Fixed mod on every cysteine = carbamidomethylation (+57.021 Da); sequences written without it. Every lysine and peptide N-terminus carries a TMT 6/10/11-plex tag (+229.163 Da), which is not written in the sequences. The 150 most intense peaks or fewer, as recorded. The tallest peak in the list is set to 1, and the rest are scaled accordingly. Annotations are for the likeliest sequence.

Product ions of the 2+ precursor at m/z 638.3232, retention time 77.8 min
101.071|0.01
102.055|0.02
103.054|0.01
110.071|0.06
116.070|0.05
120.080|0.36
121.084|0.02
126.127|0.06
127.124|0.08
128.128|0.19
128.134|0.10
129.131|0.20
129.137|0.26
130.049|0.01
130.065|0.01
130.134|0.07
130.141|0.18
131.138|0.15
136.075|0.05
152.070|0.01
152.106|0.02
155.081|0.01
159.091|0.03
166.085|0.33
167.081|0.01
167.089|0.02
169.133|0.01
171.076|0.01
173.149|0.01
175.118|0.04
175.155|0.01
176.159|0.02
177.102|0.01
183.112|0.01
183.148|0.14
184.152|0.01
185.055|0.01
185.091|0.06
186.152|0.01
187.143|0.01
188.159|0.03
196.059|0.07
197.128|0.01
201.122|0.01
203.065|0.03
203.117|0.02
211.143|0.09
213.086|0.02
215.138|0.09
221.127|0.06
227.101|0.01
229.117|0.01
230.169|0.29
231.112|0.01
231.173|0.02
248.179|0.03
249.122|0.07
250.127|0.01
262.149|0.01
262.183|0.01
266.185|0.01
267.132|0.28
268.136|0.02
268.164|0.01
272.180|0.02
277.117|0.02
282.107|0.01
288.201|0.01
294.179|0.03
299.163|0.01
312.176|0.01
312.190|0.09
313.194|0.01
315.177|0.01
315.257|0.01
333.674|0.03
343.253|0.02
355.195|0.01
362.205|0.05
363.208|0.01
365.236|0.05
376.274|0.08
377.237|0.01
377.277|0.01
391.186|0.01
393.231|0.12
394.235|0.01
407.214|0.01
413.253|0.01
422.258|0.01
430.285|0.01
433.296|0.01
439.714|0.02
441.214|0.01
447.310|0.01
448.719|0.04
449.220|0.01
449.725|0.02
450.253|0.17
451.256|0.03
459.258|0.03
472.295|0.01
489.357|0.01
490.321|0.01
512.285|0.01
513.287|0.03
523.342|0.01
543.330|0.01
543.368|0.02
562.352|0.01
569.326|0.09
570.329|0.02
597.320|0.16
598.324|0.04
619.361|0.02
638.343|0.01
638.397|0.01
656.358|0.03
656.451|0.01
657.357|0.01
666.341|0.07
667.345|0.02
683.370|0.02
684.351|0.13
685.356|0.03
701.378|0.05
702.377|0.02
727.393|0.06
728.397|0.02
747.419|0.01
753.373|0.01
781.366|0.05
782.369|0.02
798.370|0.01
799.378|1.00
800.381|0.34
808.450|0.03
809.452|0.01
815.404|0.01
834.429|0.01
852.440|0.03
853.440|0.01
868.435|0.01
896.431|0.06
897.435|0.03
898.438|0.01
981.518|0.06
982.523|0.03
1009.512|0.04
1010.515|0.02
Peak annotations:
166.085,y1
267.132,y2
393.231,b1
450.253,b2
597.320,b3
684.351,b4
799.378,b5
896.431,b6
1009.512,b7
249.122,y2-H2O
362.205,y3-H2O
459.258,y4-H2O
666.341,b4-H2O
781.366,b5-H2O
365.236,a1
422.258,a2
569.326,a3
656.358,a4
868.435,a6
981.518,a7
183.148,int. PL-CO
185.055,int. SD-H2O
185.091,int. DP-CO
187.143,int. LT-CO
197.128,int. LT-H2O
203.065,int. SD
211.143,int. PL
213.086,int. DP
215.138,int. LT
294.179,int. PLT-H2O
312.190,int. PLT
120.080,immonium F
136.075,immonium Y
230.169,whole tag
126.127,reporter
127.124,reporter
128.128,reporter
128.134,reporter
129.131,reporter
129.137,reporter
130.134,reporter
130.141,reporter
131.138,reporter
121.084,immonium F M+1
167.089,y1 M+1
184.152,int. PL-CO M+1
231.173,whole tag M+1
250.127,y2-H2O M+1
268.136,y2 M+1
313.194,int. PLT M+1
363.208,y3-H2O M+1
394.235,b1 M+1
451.256,b2 M+1
570.329,a3 M+1
598.324,b3 M+1
657.357,a4 M+1
667.345,b4-H2O M+1
685.356,b4 M+1
782.369,b5-H2O M+1
800.381,b5 M+1
897.435,b6 M+1
898.438,b6 M+2
982.523,a7 M+1
1010.515,b7 M+1
Plausible peptides:
#1 YGFSDPLTF - 99%
Calculated mass: 1274.6386 Da; Precursor mass error: -5.3 ppm; Bond coverage: 8 of 8; Protein: Phosphatidylinositol 3-kinase regulatory subunit alpha (Pik3r1, P26450); Observed mass: 1274.632 Da; Specificity: one end was not made by the enzyme; Order taken from the database: none

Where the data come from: The sample analysed here came from Mus musculus. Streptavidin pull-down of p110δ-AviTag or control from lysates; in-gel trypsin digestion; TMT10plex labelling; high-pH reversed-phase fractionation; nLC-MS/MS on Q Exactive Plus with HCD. Sample details: material: CD4+ T cell blasts; extract: streptavidin affinity purification; mixed: p110δ-AviTag vs control pull-down, unstimulated vs TCR-stimulated. The peptides result from digestion with trypsin. Data were collected with HCD fragmentation on Q Exactive Plus.